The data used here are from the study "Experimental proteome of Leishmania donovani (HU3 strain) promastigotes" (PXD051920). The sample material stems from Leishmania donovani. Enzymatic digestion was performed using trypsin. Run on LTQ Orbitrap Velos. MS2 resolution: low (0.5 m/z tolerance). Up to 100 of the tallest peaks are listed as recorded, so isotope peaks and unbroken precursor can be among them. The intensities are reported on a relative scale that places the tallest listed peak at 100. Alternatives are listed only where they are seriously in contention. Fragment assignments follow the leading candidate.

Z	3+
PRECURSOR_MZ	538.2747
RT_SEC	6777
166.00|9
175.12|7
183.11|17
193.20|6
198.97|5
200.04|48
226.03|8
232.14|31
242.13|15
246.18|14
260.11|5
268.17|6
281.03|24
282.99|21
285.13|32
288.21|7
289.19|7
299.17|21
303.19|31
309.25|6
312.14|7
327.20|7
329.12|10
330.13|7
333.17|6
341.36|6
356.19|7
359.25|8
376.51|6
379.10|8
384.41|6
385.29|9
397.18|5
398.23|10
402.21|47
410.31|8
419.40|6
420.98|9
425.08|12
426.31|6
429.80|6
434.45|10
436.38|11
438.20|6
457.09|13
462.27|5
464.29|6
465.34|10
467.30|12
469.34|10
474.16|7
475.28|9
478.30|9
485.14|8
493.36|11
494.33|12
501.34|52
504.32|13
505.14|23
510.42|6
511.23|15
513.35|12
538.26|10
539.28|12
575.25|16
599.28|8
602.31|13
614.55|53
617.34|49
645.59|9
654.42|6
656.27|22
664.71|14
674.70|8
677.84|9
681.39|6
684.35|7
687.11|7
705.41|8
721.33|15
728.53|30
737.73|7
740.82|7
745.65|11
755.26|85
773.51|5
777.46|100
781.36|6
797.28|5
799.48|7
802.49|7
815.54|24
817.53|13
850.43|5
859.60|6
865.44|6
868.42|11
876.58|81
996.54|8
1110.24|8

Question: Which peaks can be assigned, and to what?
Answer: y1 at 175.12; b2-H2O at 183.11; y2 at 232.14; y3-H2O at 285.13; y3 at 303.19; y6²⁺ at 309.25; b3-H2O at 312.14; y4 at 402.21; y8²⁺ at 429.80; b4-H2O at 475.28; y6-H2O at 599.28; y6 at 617.34; b5 at 656.27; b6 at 755.26; b7-H2O at 850.43; b7 at 868.42; b8 at 996.54

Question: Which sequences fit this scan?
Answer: AEEYYVLQSQVAGR (prob. 99%)

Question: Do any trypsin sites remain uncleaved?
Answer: No.